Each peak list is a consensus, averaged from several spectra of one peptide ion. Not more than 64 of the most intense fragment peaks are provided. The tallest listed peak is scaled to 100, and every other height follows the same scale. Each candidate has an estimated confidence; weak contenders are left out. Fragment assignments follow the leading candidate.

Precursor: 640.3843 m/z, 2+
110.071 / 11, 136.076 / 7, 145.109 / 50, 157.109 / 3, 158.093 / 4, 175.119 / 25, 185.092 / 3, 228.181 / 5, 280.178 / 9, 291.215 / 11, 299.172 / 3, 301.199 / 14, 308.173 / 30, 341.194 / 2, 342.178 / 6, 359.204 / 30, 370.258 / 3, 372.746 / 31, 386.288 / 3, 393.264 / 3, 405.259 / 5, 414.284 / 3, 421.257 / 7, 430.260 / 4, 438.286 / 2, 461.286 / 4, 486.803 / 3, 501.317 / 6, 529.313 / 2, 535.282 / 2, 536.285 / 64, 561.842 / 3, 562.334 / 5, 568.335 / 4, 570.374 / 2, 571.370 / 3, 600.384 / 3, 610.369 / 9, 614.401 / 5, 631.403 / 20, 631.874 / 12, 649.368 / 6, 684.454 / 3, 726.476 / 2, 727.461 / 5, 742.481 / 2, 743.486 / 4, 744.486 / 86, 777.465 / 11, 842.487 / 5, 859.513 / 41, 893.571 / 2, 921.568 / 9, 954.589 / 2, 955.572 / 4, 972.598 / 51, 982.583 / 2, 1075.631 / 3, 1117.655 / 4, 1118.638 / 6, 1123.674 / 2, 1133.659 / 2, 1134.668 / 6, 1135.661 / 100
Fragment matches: 175.12 is y1 +R | 359.20 is y3 +PS | 631.40 is y4 +K(itraq4) | 744.49 is y5 +I | 372.75 is y5++ | 859.51 is y6 +D | 430.26 is y6++ | 972.60 is y7 +I | 486.80 is y7++ | 308.17 is b1 +(itraq4)-Y | 421.26 is b2 +I | 536.29 is b3 +D | 649.37 is b4 +I | 921.57 is b5 +K(itraq4) | 461.29 is b5++ | 157.11 is y1-H2O | 158.09 is y1-NH3 | 341.19 is y3-H2O | 342.18 is y3-NH3 | 726.48 is y5-H2O | 727.46 is y5-NH3 | 842.49 is y6-NH3 | 954.59 is y7-H2O | 955.57 is y7-NH3 | 280.18 is a1 | 393.26 is a2 | 893.57 is a5 | 631.87 is prec-NH3++ | 185.09 is int PS | 370.26 is int K(itraq4)P | 386.29 is int IK(itraq4) | 501.32 is int DIK(itraq4) | 570.37 is int IK(itraq4)PS | 614.40 is int IDIK(itraq4) | 136.08 is immonium Y | 145.11 is intact tag
Best candidate: (itraq4)-YIDIK(itraq4)PSR
Confidence in the match: 99%
PTMs: an iTRAQ 4-plex tag on the N-terminus and an iTRAQ 4-plex tag on K5; Elemental formula: C53[13C]6H98N14[15N]2O15; Calculated monoisotopic mass: 1278.7540 Da; Explained intensity: 70%; Bonds covered: 6 of 7

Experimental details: This sample is of Plasmodium falciparum origin. Precursors were fragmented using HCD.